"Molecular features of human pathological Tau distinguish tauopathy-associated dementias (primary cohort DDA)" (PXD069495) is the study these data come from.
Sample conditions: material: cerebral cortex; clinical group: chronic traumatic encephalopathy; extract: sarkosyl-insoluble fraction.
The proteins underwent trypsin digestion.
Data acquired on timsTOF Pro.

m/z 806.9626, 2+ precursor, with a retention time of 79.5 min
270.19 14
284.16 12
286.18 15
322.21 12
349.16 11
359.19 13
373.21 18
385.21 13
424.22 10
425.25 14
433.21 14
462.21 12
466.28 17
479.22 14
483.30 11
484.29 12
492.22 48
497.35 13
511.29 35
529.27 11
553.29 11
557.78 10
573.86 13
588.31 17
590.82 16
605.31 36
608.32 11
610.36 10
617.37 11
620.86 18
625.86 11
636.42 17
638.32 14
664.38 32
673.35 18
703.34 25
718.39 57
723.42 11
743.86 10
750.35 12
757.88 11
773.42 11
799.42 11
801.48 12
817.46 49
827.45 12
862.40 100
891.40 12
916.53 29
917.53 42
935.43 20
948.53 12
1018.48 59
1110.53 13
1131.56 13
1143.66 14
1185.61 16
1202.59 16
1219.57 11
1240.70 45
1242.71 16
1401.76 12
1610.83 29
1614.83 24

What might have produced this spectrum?
TLASPNIVVILC(pam)GNK [99%]

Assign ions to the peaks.
y6 718.39 | y7 817.46 | y4 492.22 | y11 1240.70 | y5 605.31 | y12^2+ 664.38 | y8 916.53 | y11^2+ 620.86 | b4 373.21 | b3 286.18 | y10 1143.66